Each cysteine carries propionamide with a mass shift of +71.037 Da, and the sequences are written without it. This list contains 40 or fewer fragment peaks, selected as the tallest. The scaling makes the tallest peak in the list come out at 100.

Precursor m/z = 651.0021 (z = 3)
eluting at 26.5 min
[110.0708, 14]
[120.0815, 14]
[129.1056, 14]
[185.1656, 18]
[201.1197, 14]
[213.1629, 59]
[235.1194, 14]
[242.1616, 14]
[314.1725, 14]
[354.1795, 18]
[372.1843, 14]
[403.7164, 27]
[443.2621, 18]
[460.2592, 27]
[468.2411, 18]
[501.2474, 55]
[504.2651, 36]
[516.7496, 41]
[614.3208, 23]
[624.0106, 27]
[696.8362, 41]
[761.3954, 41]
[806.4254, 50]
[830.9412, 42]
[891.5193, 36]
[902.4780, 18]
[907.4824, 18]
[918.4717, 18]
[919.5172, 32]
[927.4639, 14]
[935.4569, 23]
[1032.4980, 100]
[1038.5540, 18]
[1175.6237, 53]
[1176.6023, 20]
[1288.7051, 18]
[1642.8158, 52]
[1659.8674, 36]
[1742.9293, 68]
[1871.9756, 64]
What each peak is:
mz,ion
110.0708,immonium H
120.0815,immonium F
403.7164,b7++
460.2592,b8++
501.2474,y4
516.7496,y8++
614.3208,y5
761.3954,y6
806.4254,b7
891.5193,a8
902.4780,b8-NH3
907.4824,y15++
919.5172,b8
935.4569,y7
1032.4980,y8
Hits: {"HGLRVENLPCFIPNDR": "probable"}
Elemental formula: C85H135N27O24S
Monoisotopic mass: 1949.9894 Da
Error: -2.5 ppm
Explained intensity: 42%
Backbone bonds with an ion: 7 of 15
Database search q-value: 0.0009
Observed mass: 1949.984 Da

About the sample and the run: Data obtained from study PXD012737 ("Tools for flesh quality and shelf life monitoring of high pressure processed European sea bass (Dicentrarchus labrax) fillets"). The specimen is from Dicentrarchus labrax. Myofibrillar (Tris/DTT/SDS) or sarcoplasmic (Tris) muscle extracts, acrylamide alkylation, short-GeLC in-gel trypsin digestion, C18 cleanup; nanoLC ChromXP C18 45 min gradient, TripleTOF 5600, IDA library of pooled mixture then SWATH per pool. Digest: trypsin. The instrument in this experiment was TripleTOF 5600.